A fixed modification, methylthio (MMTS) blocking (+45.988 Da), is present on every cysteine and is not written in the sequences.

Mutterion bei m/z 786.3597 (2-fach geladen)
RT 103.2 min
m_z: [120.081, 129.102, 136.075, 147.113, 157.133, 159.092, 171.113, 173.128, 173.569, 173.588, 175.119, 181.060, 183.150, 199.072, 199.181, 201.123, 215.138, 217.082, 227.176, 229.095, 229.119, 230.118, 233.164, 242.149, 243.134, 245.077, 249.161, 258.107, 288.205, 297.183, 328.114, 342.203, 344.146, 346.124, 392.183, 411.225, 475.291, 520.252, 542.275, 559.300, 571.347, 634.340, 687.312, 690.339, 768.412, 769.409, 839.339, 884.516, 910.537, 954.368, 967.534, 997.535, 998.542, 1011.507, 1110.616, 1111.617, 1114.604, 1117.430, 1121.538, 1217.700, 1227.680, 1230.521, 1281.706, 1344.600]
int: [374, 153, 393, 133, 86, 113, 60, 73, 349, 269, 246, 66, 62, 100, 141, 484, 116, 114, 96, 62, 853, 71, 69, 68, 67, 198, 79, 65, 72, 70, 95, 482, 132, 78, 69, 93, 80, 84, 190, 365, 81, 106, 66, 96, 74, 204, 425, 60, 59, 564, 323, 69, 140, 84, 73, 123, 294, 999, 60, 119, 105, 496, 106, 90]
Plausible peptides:
1. DLLLYDCMPWTR: 0.90
Formula: C70H106N16O19S3
Calculated monoisotopic mass: 1570.6982 Da
Precursor error: +4.2 ppm
Explained intensity: 52%
Bonds covered: 8 of 11
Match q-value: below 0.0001
Protein: Beta-2-syntrophin (Sntb2, Q61235)
Residues: 336-347
Organism: Mus musculus
Order not shown by the fragments: D1-L2, P9-T11
Interpreted peaks:
- 136.075: imm Y
- 159.092: imm W
- 175.119: y1
- 199.181: internal LL-CO
- 201.123: a2
- 227.176: internal LL
- 229.119: b2
- 342.203: b3
- 392.183: internal LYD
- 542.275: y4-NH3
- 559.300: y4
- 690.339: y5
- 839.339: y6
- 954.368: y7
- 1117.430: y8
- 1230.521: y9
Another precursor seems to contribute: ESEIIDFFLGASLK, 2+, precursor 784.92. Ions: y1 147.113, b2 217.082, b3 346.124, y5 475.291, y9 997.535, y10 1110.616

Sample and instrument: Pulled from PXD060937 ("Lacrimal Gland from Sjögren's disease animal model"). The sample was prepared from Mus musculus. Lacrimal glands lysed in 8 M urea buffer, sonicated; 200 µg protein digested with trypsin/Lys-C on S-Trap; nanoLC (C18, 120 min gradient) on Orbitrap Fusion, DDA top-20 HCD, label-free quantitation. Experimental condition: material: lacrimal gland; strain: NOR/LtJ (NOD-derived); health: Sjögren's disease model (dry eye); time: 38 weeks of age; extract: urea lysate, S-Trap tryptic digest. Peptides were generated by digestion with trypsin. Recorded with HCD fragmentation (instrument: Orbitrap Fusion ETD).